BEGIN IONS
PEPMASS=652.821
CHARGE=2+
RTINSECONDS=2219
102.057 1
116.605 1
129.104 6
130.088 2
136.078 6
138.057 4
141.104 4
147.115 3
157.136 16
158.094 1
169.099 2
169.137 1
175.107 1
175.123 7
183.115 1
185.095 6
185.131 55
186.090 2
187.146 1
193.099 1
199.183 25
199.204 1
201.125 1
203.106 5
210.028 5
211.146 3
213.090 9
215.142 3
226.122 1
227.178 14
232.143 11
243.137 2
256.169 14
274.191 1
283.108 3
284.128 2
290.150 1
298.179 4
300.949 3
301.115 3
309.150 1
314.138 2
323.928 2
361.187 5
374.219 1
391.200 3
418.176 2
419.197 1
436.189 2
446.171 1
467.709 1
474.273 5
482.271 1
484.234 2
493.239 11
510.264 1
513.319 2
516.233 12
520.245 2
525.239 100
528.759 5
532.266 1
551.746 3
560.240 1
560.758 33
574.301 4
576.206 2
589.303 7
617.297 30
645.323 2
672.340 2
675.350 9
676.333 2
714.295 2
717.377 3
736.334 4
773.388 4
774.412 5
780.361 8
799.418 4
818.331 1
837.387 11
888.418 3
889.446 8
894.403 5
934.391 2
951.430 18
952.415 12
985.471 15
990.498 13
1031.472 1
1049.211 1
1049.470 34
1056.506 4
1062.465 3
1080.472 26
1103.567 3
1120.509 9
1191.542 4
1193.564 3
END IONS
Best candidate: IAAPDTM(+15.99)DIEGR (confidence 0.99)
Formula: C53H89N15O21S
Matched intensity: 60%
Cleavages seen: 11 of 11
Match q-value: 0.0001
Order not fixed by the main ion series: none
What each peak is:
* 102.057 = E immonium
* 141.104 = int. AP-CO
* 157.136 = a2
* 158.094 = y1-NH3
* 169.099 = int. AP
* 175.123 = y1
* 185.095 = int. PD-CO
* 185.131 = b2
* 213.090 = int. PD
* 215.142 = int. IE-CO
* 232.143 = y2
* 243.137 = int. IE
* 256.169 = b3
* 284.128 = int. APD
* 314.138 = int. PDT
* 361.187 = y3
* 419.197 = y7(2+)
* 467.709 = y8-H2O(2+)
* 474.273 = y4
* 493.239 = y9-CH4SO(2+)
* 516.233 = y9-H2O(2+)
* 525.239 = y9(2+)
* 528.759 = y10-CH4SO(2+)
* 560.758 = y10(2+)
* 576.206 = int. PDTM(+15.99)D
* 589.303 = y5
* 672.340 = y6-CH4SO
* 736.334 = y6
* 773.388 = y7-CH4SO
* 837.387 = y7
* 888.418 = y8-CH4SO
* 952.415 = y8
* 985.471 = y9-CH4SO
* 1049.470 = y9
* 1056.506 = y10-CH4SO
* 1120.509 = y10
* 1191.542 = y11
Looks chimeric with: TTITDVTAEQAR/2 at m/z 653.35, with b2 203.106, y3 374.219, b5 532.266, y5 574.301, y6 675.350, y8 889.446, y9 990.498

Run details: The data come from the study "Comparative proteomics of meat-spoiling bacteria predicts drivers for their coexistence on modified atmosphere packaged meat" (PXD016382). Sample details: material: bacterial cells; medium: meat simulation medium; time: exponential growth phase. Protein digestion was performed with trypsin. MS instrument: Q Exactive HF-X | fragmentation: HCD.